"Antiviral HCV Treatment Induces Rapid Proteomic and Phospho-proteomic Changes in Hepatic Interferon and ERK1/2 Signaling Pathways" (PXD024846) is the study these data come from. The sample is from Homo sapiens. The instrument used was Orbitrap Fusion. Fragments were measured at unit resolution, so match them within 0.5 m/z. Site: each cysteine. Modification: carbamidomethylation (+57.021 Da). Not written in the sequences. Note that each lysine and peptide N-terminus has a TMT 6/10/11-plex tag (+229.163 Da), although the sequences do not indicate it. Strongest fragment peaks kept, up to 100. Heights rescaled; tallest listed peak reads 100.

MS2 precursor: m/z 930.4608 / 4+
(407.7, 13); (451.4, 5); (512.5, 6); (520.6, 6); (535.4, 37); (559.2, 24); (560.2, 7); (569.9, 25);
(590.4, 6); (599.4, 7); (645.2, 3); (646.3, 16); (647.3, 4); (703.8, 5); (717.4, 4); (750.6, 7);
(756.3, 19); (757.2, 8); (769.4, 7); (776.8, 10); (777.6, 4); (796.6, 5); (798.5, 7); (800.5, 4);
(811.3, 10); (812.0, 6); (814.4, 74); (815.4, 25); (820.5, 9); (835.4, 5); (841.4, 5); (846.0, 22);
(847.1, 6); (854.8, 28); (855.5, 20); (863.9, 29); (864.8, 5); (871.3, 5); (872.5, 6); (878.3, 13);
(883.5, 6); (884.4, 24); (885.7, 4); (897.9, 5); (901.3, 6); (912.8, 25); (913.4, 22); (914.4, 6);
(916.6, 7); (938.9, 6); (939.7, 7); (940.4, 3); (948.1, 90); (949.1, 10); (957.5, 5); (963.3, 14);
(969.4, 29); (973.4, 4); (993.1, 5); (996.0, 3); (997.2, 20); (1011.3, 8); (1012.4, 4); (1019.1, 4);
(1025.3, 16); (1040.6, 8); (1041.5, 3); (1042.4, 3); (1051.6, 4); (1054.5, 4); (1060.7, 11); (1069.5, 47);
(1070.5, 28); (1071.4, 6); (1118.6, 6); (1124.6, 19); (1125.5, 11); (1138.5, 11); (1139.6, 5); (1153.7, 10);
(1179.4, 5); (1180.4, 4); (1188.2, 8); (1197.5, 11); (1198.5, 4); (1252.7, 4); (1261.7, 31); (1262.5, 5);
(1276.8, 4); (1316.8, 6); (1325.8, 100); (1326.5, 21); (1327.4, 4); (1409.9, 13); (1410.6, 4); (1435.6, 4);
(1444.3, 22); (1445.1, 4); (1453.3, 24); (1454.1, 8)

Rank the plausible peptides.
KAS[+79.9663]VVDPSTESSPAPQEGSEQPASPASPLSSR
How sure: 0.95

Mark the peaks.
{"1325.8": "b21^2+ or b9-H3PO4", "948.1": "b14^2+ or y19^2+", "814.4": "y8", "1069.5": "y11", "535.4": "y11^2+", "1261.7": "b20^2+", "863.9": "b12^2+ or b13-H3PO4^2+", "1070.5": "y11 iso1", "815.4": "y8 iso1", "569.9": "b6^2+ or b7-H3PO4^2+", "884.4": "y9-NH3", "1453.3": "b24^2+", "559.2": "y5", "1444.3": "b24-H2O^2+", "913.4": "y18^2+", "997.2": "y20^2+", "646.3": "y6", "407.7": "y8^2+", "1409.9": "b23^2+", "1138.5": "b6", "1197.5": "y12", "1060.7": "b16^2+", "1153.7": "b18^2+", "776.8": "b10^2+", "820.5": "b11^2+", "560.2": "y5 iso1", "901.3": "y9", "1139.6": "b6 iso1", "647.3": "y6 iso1", "1198.5": "y12 iso1", "800.5": "y16^2+", "1276.8": "b21-H3PO4^2+", "717.4": "y7"}

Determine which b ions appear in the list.
b6, b10, b11, b16, b18, b20, b23 and b24.

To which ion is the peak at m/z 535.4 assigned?
What appears at m/z 535.4 is y11^2+, namely the last 11 residues (PASPASPLSSR), charge 2+.

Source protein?
TBC1 domain family member 9B (TBC1D9B, Q66K14), residues 409 to 440.